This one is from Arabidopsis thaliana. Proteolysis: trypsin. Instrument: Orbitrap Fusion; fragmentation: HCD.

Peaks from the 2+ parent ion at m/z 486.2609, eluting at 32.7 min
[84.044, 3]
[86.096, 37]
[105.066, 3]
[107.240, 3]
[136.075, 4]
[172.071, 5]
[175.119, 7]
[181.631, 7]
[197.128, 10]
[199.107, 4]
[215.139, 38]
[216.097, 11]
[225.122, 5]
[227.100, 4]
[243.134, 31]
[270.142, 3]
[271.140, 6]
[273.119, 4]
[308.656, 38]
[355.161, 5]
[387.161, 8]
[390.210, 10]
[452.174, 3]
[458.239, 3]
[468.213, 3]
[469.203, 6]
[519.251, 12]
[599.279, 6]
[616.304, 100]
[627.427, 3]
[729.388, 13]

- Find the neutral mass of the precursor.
  Subtract 1.00728 from the m/z and multiply the result by 2: 970.507 Da.

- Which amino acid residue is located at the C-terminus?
  Residue: arginine (R).

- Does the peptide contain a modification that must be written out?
  No, none to report.

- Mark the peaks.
  175.12 (y1), 390.21 (y3), 519.25 (y4), 616.30 (y5), 308.66 (y5^2+), 729.39 (y6), 243.13 (b2), 599.28 (y5-NH3), 225.12 (b2-H2O), 215.14 (a2), 199.11 (int. PE-CO), 216.10 (int. QS), 227.10 (int. PE), 355.16 (int. PEQ), 84.04 (immonium E-H2O), 86.10 (immonium L/I)

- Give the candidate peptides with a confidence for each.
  {"ELIPEQSR": 0.99}

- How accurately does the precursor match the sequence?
  The error is -1.1 ppm, given a calculated m/z of 486.2615.